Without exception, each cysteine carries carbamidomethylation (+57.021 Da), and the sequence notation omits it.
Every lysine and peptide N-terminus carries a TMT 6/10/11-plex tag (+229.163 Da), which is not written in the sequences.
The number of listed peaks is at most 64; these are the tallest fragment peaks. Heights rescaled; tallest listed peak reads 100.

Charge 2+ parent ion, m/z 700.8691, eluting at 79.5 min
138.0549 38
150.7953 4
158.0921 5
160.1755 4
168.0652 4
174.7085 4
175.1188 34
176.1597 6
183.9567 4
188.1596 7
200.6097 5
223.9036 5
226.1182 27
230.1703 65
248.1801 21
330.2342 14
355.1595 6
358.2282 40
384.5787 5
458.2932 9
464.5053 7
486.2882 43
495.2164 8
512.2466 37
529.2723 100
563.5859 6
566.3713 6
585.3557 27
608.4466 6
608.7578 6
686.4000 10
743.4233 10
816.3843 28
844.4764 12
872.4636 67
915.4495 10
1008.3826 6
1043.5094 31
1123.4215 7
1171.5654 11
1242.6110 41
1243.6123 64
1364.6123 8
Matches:
1. QQVTGEPQER (secure, 99%)
Molecular formula: C55[13C]4H98N17[15N]O21 | Precursor error: -1.6 ppm | Backbone bonds with an ion: 7 of 9 | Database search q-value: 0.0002 | Protein's organism: Homo sapiens | Measured neutral mass: 1399.724 Da
Peak annotations: 158.0921: y1-NH3, 175.1188: y1, 226.1182: int. PQ, 230.1703: whole tag, 330.2342: a1, 355.1595: int. EPQ, 358.2282: b1, 458.2932: a2, 486.2882: b2, 512.2466: y4-NH3, 529.2723: y4, 585.3557: b3, 686.4000: b4, 743.4233: b5, 816.3843: y7, 844.4764: a6, 872.4636: b6, 915.4495: y8, 1043.5094: y9

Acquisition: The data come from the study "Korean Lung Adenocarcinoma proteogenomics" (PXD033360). organism=Homo sapiens. Conditions of this sample: material: lung tissue; clinical group: never-smoker lung adenocarcinoma without EGFR or ALK alteration; extract: tryptic peptides, high-pH reversed-phase fraction, global proteome; fraction: 10. Digestion enzyme: trypsin. These are HCD spectra acquired on Q Exactive.